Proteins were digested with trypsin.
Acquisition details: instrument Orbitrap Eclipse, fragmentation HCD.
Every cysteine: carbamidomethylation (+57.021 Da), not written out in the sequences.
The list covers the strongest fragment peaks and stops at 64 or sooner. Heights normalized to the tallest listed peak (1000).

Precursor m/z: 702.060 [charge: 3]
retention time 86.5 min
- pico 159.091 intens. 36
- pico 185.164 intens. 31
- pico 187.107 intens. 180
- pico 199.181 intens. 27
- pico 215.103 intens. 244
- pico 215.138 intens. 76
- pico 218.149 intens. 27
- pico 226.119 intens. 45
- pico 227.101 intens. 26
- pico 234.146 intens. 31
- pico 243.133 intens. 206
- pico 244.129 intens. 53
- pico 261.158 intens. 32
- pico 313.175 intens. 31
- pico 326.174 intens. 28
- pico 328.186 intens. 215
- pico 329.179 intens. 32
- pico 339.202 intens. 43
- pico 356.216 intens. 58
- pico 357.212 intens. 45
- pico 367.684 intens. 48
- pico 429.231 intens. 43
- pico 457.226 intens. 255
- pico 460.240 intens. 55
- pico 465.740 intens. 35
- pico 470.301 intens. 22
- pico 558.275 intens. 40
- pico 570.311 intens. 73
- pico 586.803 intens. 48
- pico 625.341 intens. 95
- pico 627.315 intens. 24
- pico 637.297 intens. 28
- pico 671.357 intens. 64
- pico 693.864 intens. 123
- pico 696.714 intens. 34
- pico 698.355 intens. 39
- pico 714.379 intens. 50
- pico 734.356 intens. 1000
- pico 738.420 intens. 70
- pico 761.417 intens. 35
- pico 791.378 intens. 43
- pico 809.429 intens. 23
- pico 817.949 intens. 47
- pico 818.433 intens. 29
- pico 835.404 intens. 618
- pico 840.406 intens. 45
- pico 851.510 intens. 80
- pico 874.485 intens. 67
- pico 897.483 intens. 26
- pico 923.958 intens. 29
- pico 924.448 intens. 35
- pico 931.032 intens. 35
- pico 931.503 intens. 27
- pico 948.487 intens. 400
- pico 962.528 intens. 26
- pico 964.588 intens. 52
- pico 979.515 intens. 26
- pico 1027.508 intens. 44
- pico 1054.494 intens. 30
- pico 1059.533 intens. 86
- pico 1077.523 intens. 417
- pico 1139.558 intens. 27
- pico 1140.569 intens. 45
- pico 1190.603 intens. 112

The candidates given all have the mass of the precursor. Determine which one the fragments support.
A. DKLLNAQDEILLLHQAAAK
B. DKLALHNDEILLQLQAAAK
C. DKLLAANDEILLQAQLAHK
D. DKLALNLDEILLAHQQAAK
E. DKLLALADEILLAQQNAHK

A. Matched b and y fragment ions: 15 for A, 5 for B, 6 for C, 6 for D and 6 for E.

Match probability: 99%
Peak assignments:
328.186  b6^2+
625.341  y6
851.510  y8
738.420  y7
874.485  y16^2+
244.129  b2
964.588  y9
817.949  y15^2+
357.212  b3
226.119  b2-18
1140.569  b10
1027.508  b9
339.202  b3-18
931.032  y17^2+
313.175  y6^2+
218.149  y2
227.101  b2-17
809.429  y15-17^2+
470.301  b4